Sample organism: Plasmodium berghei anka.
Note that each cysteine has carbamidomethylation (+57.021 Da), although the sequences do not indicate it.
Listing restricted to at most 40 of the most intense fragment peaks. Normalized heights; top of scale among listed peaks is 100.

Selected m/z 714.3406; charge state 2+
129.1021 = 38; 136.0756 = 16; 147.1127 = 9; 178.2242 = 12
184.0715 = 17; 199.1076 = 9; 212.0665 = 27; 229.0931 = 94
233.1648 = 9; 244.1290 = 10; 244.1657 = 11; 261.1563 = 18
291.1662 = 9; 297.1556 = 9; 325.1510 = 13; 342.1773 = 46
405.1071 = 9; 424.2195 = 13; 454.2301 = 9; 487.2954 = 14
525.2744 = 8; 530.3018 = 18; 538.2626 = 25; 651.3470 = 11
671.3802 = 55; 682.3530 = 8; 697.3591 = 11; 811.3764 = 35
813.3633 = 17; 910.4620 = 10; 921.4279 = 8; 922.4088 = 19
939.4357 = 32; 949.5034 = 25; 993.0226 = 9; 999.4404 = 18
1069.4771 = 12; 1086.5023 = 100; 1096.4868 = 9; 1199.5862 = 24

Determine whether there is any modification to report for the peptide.
None to report.

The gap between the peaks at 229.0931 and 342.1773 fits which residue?
The step is 113.0842; leucine or isoleucine (L/I) has residue mass 113.0841 and matches it.

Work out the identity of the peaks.
147.11 (y1), 261.16 (y2), 424.22 (y3), 538.26 (y4), 651.35 (y5), 811.38 (y6), 939.44 (y7), 1086.50 (y8), 1199.59 (y9), 229.09 (b2), 342.18 (b3), 129.10 (y1-H2O), 244.13 (y2-NH3), 922.41 (y7-NH3), 1069.48 (y8-NH3), 212.07 (b2-NH3), 325.15 (b3-NH3), 136.08 (imm(Y))

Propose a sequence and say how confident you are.
NNIFQCINYNK
Assignment confidence: very strong

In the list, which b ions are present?
b2 and b3.

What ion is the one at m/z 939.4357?
mz=939.4357; ion=y7; description=the last 7 residues (QCINYNK), charge 1+

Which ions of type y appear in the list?
y1, y2, y3, y4, y5, y6, y7, y8 and y9.

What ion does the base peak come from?
At m/z 1086.5023: y8, corresponding to the last 8 residues (FQCINYNK), charge 1+.